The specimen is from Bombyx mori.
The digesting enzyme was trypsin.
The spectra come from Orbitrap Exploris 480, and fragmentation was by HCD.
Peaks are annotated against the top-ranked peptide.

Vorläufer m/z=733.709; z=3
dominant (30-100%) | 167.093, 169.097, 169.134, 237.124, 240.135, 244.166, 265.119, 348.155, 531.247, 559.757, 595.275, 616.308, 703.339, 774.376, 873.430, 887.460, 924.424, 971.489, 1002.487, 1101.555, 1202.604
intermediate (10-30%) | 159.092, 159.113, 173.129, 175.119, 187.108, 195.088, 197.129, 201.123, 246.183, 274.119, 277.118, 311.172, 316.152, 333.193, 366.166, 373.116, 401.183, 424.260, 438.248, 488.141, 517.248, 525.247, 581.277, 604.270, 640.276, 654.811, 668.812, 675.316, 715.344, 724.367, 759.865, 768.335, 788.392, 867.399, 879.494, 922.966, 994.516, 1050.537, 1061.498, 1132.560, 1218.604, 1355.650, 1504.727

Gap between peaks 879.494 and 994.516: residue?
A gap of 115.022 fits aspartate (D), residue mass 115.027.

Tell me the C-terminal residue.
Lysine, symbol K.

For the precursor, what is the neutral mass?
Taking the proton mass 1.00728 off the m/z and then multiplying by 3 gives 2198.105 Da.

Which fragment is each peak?
244.166 = y2; 438.248 = y3; 879.494 = y7; 994.516 = y8; 1218.604 = y10; 1355.650 = y11; 759.865 = y12 2+; 873.430 = y14 2+; 922.966 = y15 2+; 971.489 = y16 2+; 1050.537 = y18 2+; 187.108 = b2; 169.097 = b2-H2O; 240.135 = b3-H2O; 159.113 = a2; 311.172 = int(PVN); 424.260 = int(PVNL); 159.092 = imm. W

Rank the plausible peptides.
VSAPVNLYHSHDAWLAH[+57.0215]PK
Reliability: very likely

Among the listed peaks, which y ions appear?
y2, y3, y7, y8, y10, y11, y12, y14, y15, y16 and y18.

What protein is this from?
Egg-specific protein (693022, Q17219), residues 490 to 508.

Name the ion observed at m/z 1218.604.
m/z 1218.604 represents y10, namely the last 10 residues (SHDAWLAHPK), charge 1+.

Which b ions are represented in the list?
b2.